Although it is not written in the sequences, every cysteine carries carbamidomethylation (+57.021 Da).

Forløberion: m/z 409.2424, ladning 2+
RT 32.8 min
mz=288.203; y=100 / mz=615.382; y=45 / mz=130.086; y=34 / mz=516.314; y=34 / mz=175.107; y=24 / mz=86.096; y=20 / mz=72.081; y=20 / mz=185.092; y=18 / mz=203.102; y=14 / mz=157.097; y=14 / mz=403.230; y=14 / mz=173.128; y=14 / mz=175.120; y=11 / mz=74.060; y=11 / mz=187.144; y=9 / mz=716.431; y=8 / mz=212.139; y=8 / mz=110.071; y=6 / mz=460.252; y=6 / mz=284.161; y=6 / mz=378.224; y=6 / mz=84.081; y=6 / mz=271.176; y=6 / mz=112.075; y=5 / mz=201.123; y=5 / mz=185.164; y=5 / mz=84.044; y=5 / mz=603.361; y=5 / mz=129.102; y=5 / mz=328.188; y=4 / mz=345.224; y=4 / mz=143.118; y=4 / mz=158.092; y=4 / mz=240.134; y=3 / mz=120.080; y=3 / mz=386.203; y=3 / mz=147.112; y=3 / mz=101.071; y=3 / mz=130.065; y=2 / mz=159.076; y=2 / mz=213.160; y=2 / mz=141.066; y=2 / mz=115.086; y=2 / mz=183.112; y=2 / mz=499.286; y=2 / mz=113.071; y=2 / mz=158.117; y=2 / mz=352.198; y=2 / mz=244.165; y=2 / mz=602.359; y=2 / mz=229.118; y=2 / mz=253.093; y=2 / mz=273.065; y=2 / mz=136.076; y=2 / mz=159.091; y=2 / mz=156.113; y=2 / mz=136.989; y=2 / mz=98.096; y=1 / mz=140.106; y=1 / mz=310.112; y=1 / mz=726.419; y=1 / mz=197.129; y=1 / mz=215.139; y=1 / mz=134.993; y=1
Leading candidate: TTVLDLR (confident)
Modifications: none; Elemental formula: C35H64N10O12; Monoisotopic mass: 816.4705 Da; Precursor error: -0.3 ppm; Matched intensity: 69%; Cleavages seen: 6 of 6; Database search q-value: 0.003; From protein: AMSH-like protease (Stambpl1, Q76N33); Organism: Mus musculus; Precursor neutral mass: 816.470 Da; Stretches of unproven order: none
Fragment ions:
72.081  immonium V
74.060  a(1)
86.096  immonium L/I
158.092  y(1)-NH3
173.128  internal TV-CO
175.107  a(2)
175.120  y(1)
183.112  internal TV-H2O
185.092  b(2)-H2O
185.164  internal VL-CO
201.123  internal TV
203.102  b(2)
213.160  internal VL
229.118  internal LD
271.176  y(2)-NH3
284.161  b(3)-H2O
288.203  y(2)
328.188  internal VLD
386.203  y(3)-NH3
403.230  y(3)
499.286  y(4)-NH3
516.314  y(4)
615.382  y(5)
716.431  y(6)

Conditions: Species: Mus musculus. Experimental condition: material: keratinocytes; genotype: Cre-inducible TurboID-MAP3K1 transgenic. Proteins were proteolysed with trypsin. Precursors were fragmented using HCD; instrument: Orbitrap Eclipse.